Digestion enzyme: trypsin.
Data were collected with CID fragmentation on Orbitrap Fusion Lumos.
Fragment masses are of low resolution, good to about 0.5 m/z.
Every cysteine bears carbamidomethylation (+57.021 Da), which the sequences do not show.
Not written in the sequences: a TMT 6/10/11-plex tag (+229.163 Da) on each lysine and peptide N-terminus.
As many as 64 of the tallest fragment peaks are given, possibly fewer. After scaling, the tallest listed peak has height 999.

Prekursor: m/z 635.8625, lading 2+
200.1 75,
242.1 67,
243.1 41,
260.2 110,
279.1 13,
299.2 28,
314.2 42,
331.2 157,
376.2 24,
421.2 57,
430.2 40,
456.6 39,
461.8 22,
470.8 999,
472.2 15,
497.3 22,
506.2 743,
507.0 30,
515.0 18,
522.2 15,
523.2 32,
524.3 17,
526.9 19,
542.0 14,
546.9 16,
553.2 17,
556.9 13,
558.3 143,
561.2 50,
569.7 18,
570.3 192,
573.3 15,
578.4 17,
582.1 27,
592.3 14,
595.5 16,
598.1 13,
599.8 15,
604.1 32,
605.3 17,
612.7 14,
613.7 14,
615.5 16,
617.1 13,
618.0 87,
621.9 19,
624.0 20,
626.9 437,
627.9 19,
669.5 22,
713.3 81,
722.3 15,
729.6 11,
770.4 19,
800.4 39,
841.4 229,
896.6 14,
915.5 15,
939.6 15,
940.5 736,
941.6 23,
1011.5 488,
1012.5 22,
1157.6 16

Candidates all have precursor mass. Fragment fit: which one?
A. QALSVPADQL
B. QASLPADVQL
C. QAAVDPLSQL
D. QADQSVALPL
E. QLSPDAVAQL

Option: E; peptide: QLSPDAVAQL. Matching the b and y ions to the spectrum gives 5 for A, 2 for B, 4 for C, 1 for D and 10 for E.

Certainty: 99%
Fragment ions: 260.2 = y2; 331.2 = y3; 430.2 = y4; 713.3 = y7; 800.4 = y8; 558.3 = b3; 841.4 = b6; 940.5 = b7; 1011.5 = b8; 242.1 = y2-H2O; 314.2 = y3-NH3; 626.9 = precursor-H2O++; 941.6 = b7 iso1; 1012.5 = b8 iso1